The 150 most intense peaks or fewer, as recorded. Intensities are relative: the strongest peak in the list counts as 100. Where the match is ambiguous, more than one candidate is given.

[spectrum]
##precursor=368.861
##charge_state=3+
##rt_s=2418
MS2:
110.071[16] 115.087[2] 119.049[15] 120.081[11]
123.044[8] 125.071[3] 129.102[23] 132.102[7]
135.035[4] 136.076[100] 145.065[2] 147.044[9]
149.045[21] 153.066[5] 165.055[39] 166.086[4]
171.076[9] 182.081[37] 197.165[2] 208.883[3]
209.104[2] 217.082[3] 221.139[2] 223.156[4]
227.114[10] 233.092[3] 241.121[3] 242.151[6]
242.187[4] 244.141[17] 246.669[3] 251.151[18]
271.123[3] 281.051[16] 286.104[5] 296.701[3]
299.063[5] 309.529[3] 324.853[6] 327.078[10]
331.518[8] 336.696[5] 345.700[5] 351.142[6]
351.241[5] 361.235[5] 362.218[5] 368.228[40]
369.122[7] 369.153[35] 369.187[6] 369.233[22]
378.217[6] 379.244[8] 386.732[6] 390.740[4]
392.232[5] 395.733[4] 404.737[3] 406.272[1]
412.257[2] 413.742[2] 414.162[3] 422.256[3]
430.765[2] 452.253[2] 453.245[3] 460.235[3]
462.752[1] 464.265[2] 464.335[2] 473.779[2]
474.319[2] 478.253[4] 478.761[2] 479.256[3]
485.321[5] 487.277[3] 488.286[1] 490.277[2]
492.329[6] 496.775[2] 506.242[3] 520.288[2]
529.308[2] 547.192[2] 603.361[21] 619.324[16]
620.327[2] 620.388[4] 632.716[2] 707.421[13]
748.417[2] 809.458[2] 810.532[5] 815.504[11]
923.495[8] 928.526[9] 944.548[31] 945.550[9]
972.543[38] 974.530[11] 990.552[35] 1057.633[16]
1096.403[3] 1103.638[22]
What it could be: {"KLHLQSTDY": "very high, 99%"}
Chemical formula: C49H77N13O16
Calculated mass: 1103.5611 Da
Cleavages seen: 7 of 8
From protein: V-type proton ATPase subunit d 1 (ATP6V0D1, P61421)
Matched peaks:
m/z 110.071: imm. H
m/z 136.076: imm. Y
m/z 182.081: y1
m/z 242.187: b2
m/z 246.669: b4^2
m/z 345.700: b6-NH3^2
m/z 361.235: b3-H2O
m/z 362.218: b3-NH3
m/z 379.244: b3
m/z 395.733: b7-H2O^2
m/z 404.737: b7^2
m/z 453.245: b8-H2O^2
m/z 464.335: a4
m/z 474.319: b4-H2O
m/z 492.329: b4
m/z 603.361: b5-NH3
m/z 620.388: b5
m/z 707.421: b6
m/z 923.495: b8

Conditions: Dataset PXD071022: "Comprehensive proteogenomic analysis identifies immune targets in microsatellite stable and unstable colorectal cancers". The biological source of the sample is Homo sapiens. The sample: material: primary tumor tissue (colon); clinical group: colorectal adenocarcinoma; extract: HLA class I peptides (W6/32 immunoprecipitation). No protease step here; the peptides were measured undigested. Mass spectrometer: Orbitrap Ascend.